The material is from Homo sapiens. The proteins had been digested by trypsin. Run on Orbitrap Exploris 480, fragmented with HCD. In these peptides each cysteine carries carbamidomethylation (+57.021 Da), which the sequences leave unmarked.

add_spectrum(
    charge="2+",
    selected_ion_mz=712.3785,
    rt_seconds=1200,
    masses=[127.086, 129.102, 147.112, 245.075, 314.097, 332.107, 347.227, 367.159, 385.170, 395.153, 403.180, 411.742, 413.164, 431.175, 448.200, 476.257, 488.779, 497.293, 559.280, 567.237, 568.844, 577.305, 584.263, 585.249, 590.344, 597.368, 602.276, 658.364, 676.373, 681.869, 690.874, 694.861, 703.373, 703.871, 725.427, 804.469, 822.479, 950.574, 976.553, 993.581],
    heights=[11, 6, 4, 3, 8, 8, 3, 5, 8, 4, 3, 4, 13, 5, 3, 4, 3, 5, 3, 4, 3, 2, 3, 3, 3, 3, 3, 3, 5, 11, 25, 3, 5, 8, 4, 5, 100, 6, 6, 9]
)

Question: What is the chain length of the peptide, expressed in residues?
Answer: Residue count: 13.

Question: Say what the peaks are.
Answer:
* 147.11 = y1
* 347.23 = y3
* 597.37 = y5
* 725.43 = y7
* 822.48 = y8
* 411.74 = y8(2+)
* 993.58 = y9
* 497.29 = y9(2+)
* 590.34 = y11(2+)
* 245.08 = b2
* 332.11 = b3
* 431.18 = b4
* 602.28 = b5
* 129.10 = y1-H2O
* 804.47 = y8-H2O
* 976.55 = y9-NH3
* 488.78 = y9-NH3(2+)
* 314.10 = b3-H2O
* 413.16 = b4-H2O
* 584.26 = b5-H2O
* 585.25 = b5-NH3
* 403.18 = a4
* 703.37 = precursor-H2O(2+)
* 703.87 = precursor-NH3(2+)
* 476.26 = internal PGAHL
* 577.31 = internal PGAHLT

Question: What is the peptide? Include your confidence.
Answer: EDSVK(carb)PGAHLTVK
Confidence: probable

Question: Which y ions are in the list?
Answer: y1, y3, y5, y7, y8, y9 and y11.

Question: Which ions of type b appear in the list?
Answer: b2, b3, b4 and b5.